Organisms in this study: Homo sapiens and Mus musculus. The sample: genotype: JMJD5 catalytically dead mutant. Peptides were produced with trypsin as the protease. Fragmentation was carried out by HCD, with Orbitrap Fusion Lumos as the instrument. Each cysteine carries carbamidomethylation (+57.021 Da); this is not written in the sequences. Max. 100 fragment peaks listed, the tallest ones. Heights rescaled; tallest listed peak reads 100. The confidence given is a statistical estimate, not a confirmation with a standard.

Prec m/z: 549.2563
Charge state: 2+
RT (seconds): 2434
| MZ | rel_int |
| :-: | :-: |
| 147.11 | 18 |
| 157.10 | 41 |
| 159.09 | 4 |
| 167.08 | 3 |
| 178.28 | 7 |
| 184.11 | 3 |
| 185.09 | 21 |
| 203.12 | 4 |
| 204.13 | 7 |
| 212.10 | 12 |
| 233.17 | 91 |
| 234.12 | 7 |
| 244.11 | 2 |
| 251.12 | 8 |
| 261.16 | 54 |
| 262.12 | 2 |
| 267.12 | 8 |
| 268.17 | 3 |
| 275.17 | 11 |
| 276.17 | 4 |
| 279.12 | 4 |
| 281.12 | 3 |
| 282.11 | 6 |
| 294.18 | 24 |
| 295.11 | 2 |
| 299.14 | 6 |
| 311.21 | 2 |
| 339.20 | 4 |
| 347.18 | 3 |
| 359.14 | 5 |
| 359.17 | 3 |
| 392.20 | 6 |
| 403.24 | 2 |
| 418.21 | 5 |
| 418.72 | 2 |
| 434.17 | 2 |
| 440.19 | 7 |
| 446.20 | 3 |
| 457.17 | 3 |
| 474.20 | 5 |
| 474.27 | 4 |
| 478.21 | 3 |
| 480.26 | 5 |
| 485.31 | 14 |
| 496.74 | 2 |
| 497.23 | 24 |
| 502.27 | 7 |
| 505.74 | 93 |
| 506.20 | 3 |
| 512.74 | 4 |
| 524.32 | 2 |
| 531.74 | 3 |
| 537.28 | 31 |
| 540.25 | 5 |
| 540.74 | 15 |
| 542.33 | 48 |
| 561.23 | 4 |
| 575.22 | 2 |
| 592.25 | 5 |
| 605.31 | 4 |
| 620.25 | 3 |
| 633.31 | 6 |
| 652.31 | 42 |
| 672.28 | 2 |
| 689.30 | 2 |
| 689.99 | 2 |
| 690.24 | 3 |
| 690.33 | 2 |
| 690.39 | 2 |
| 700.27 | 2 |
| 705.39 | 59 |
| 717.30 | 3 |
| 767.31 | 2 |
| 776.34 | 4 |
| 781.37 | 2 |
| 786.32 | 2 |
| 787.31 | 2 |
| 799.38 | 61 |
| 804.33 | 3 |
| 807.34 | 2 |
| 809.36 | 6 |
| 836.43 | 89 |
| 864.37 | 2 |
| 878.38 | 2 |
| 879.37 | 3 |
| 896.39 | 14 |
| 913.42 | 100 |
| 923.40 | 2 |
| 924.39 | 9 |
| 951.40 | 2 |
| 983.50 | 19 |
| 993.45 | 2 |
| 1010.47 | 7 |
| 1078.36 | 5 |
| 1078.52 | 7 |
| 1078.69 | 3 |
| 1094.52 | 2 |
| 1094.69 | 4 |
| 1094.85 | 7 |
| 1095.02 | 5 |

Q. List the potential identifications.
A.
1) SPNFDGWFK (high, 99%)

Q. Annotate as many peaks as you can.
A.
mz,ion
147.11,y1
157.10,a2
159.09,immonium W
167.08,b2-H2O
184.11,internal PN-CO
185.09,b2
212.10,internal PN
234.12,internal NF-CO
244.11,internal GW
262.12,internal NF
276.17,y2-H2O
281.12,b3-H2O
282.11,b3-NH3
294.18,y2
299.14,b3
359.14,internal DGW
359.17,internal PNF
418.21,a4
434.17,internal NFDG
446.20,b4
474.20,internal PNFD
480.26,y3
496.74,y8-H2O++
497.23,y8-NH3++
505.74,y8++
506.20,internal FDGW
537.28,y4
540.25,precursor-H2O++
540.74,precursor-NH3++
561.23,b5
652.31,y5
717.30,internal PNFDGW
776.34,a7
781.37,y6-H2O
786.32,b7-H2O
787.31,b7-NH3
799.38,y6
804.33,b7
896.39,y7-NH3
913.42,y7
923.40,a8
951.40,b8
993.45,y8-NH3
1010.47,y8
Another precursor seems to contribute: LFMYGPLAGK (2+, m/z 548.80): y2 204.13, b2 261.16, y3 275.17, b3 392.20, y5 485.31, y6 542.33, y7 705.39, y8 836.43, y9 983.50